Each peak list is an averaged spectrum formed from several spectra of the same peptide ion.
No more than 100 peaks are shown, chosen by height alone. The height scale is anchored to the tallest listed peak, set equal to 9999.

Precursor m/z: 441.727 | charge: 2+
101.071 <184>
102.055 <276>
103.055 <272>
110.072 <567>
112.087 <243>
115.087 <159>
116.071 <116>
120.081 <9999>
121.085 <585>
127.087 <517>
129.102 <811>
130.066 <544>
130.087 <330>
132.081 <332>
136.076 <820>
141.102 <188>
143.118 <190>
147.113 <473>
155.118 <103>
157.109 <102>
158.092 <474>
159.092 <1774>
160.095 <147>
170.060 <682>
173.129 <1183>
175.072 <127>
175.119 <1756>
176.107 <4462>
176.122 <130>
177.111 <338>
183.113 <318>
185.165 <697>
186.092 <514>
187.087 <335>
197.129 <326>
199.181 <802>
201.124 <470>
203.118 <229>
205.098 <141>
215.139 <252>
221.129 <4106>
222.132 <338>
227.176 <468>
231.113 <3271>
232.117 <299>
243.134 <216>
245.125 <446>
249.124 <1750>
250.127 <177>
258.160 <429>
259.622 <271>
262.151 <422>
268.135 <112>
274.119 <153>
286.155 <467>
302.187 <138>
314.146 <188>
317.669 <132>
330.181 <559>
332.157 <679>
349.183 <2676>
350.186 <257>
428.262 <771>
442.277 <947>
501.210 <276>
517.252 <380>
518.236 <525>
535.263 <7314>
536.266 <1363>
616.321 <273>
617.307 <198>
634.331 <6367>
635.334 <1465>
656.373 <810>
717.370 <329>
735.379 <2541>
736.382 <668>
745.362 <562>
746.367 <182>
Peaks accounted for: 175.119 [y1], 262.151 [y2], 349.183 [y3], 535.263 [y4], 268.135 [y4(2+)], 634.331 [y5], 317.669 [y5(2+)], 735.379 [y6], 249.124 [b2], 157.109 [y1-H2O], 158.092 [y1-NH3], 245.125 [y2-NH3], 332.157 [y3-NH3], 517.252 [y4-H2O], 518.236 [y4-NH3], 259.622 [y4-NH3(2+)], 616.321 [y5-H2O], 617.307 [y5-NH3], 717.370 [y6-H2O], 231.113 [b2-H2O], 330.181 [b3-H2O], 221.129 [a2], 173.129 [TV-CO internal], 175.072 [SS internal], 183.113 [TV-H2O internal], 201.124 [TV internal], 258.160 [VW-CO internal], 274.119 [WS internal], 286.155 [VW internal], 112.087 [R-NH3 immonium], 120.081 [F immonium], 159.092 [W immonium], 121.085 [F immonium iso1], 160.095 [W immonium iso1], 176.122 [y1 iso1], 222.132 [a2 iso1], 232.117 [b2-H2O iso1], 250.127 [b2 iso1], 350.186 [y3 iso1], 536.266 [y4 iso1], 635.334 [y5 iso1], 736.382 [y6 iso1]
Proposed peptides:
- FTVWSSR, probability 99%
Modified residues: none; Monoisotopic mass: 881.4396 Da; Matched intensity: 74%; Bond coverage: 6 of 6; Residues whose order the peaks leave open: none

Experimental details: This one is from Escherichia coli. Precursor fragmentation: HCD.